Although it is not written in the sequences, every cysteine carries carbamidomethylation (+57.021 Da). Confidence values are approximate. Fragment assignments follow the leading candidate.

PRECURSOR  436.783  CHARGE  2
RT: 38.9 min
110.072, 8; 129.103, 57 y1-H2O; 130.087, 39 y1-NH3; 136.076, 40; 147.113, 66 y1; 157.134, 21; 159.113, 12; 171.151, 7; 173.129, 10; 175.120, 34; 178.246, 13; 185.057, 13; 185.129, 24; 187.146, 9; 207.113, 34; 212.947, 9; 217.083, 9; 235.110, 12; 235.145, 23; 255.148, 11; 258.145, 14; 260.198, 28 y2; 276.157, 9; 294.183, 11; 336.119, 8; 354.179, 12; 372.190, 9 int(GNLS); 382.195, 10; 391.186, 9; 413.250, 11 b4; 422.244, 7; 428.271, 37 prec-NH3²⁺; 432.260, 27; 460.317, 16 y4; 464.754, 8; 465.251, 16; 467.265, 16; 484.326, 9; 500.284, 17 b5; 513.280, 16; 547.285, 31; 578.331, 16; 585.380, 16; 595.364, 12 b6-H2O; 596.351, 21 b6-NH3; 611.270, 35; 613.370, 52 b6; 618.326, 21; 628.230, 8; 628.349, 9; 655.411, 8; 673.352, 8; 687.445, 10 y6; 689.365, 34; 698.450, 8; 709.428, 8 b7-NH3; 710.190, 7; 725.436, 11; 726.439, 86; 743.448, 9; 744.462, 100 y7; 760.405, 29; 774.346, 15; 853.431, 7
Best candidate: KGNLSLIK (0.99)
Modifications: none
Chemical formula: C39H73N11O11
Calculated monoisotopic mass: 871.5491 Da
Intensity explained: 37%
Bond coverage: 6 of 7
From protein: Eukaryotic translation initiation factor 5B (iffb-1, G5EGT7)
Protein's organism: Caenorhabditis elegans
Precursor neutral mass: 871.551 Da

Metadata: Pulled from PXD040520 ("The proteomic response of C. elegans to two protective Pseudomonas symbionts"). Derived from Caenorhabditis elegans. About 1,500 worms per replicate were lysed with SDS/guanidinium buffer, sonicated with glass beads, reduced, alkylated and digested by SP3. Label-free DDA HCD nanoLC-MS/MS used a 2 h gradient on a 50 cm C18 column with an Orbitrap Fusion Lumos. Conditions of this sample: material: whole body; genotype: wild type; treatment: Escherichia coli OP50 (control); time: 12 h post L4 (young adult); medium: peptone-free medium plates. Enzyme used for proteolysis: trypsin. Spectra from Orbitrap Fusion Lumos, fragmentation method HCD.